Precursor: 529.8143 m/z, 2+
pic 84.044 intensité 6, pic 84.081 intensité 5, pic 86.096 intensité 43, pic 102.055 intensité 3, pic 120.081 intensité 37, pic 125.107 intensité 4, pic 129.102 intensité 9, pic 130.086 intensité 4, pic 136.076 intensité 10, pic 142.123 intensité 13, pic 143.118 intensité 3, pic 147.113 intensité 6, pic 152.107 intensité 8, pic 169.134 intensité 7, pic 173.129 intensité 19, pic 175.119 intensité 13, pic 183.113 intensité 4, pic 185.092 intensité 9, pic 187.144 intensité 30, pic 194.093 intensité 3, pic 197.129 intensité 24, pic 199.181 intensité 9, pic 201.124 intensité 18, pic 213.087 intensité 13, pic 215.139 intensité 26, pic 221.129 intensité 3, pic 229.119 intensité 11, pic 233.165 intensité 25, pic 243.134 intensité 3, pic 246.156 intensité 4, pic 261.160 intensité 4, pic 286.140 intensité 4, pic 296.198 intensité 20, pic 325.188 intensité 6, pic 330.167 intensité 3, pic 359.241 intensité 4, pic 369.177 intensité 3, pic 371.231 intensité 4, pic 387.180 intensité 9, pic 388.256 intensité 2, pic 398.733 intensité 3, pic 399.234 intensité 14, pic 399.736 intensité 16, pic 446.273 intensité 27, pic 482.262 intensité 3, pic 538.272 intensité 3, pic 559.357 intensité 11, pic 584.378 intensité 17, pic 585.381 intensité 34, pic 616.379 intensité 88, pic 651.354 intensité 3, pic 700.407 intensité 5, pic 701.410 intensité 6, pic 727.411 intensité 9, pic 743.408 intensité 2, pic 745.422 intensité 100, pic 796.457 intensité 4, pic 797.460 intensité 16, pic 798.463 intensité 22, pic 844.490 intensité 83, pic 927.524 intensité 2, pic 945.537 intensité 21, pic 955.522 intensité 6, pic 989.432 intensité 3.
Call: LTVEGISLAR
Probability: 99%
Modified residues: none
Elemental formula: C46H83N13O15
Monoisotopic mass: 1057.6132 Da
Precursor error: +0.8 ppm
Matched intensity: 63%
Bonds covered: 9 of 9
Protein match: Vacuolar protein sorting-associated protein 13 VPS13 adaptor binding domain-containing protein (KIW84_042736, A0A9D4XGB1)
Protein's organism: Pisum sativum
Measured neutral mass: 1057.614 Da
Stretches of unproven order: none
Fragment annotation: imm(E-H2O) (84.044); imm(L/I) (86.096); imm(E) (102.055); internal-TV-CO (173.129); y1 (175.119); internal-TV-H2O (183.113); a2 (187.144); b2-H2O (197.129); internal-TV (201.124); b2 (215.139); internal-VE (229.119); y2 (246.156); internal-VEG (286.140); b3-H2O (296.198); internal-TVE (330.167); y3 (359.241); internal-GISL (371.231); y4 (446.273); b5-H2O (482.262); y5 (559.357); y6 (616.379); y7-H2O (727.411); y7 (745.422); y8 (844.490); y9-H2O (927.524); y9 (945.537)

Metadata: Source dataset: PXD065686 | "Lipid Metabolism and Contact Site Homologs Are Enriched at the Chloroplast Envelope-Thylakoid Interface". Sample species: Lathyrus oleraceus. Recorded for this sample: material: chloroplast membrane fraction; extract: sucrose gradient membrane fraction, in-gel tryptic digest. Enzymatic digestion was performed using trypsin. Acquired on Orbitrap Eclipse.